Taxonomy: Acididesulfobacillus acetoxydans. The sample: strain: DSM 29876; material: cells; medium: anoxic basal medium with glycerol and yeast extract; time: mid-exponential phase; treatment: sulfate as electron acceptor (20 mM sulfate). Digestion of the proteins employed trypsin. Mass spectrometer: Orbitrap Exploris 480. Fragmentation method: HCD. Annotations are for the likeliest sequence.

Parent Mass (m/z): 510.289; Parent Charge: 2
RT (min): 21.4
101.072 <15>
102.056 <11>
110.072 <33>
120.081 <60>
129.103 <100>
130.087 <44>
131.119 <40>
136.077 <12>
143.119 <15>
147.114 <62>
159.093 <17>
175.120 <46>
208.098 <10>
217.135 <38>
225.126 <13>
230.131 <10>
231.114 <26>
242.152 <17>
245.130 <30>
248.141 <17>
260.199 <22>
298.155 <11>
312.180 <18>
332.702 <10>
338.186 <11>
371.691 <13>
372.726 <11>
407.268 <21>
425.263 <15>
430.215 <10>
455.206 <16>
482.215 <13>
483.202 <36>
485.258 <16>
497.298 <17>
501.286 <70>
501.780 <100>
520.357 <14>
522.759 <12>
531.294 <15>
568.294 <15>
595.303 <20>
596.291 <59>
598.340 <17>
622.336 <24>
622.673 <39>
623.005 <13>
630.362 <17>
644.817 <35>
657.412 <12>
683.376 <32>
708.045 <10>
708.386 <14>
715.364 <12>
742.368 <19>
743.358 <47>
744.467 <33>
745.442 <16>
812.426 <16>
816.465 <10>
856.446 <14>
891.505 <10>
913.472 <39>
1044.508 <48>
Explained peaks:
m/z 147.114: y(1) +K
m/z 260.199: y(2) +L
m/z 407.268: y(3) +F
m/z 520.357: y(4) +L
m/z 657.412: y(5) +H
m/z 372.726: y(6)++ +S
m/z 129.103: y(1)-H2O
m/z 130.087: y(1)-NH3
m/z 482.215: b(4)-H2O
m/z 483.202: b(4)-NH3
m/z 595.303: b(5)-H2O
m/z 596.291: b(5)-NH3
m/z 298.155: b(5)-H2O++
m/z 742.368: b(6)-H2O
m/z 743.358: b(6)-NH3
m/z 371.691: b(6)-H2O++
m/z 856.446: b(7)-NH3
m/z 101.072: a(1)
m/z 248.141: a(2)
m/z 501.286: precursor-H2O++
m/z 501.780: precursor-NH3++
m/z 338.186: SHL internal
m/z 110.072: H immonium
m/z 120.081: F immonium
What it could be:
- QFSHLFLK 0.99
PTMs: none | Elemental formula: C50H74N12O11 | Backbone bonds with an ion: 6 of 7 | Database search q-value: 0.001 | From protein: DNA helicase-like protein (DEACI_0032, A0A8S0WR66) | Precursor neutral mass: 1018.563 Da
Likely also present: LQPFMTEWGHKR (3+), giving y(1) 175.120, b(2) 242.152, y(4) 497.298, y(5) 683.376, y(6) 812.426, y(7) 913.472, y(8) 1044.508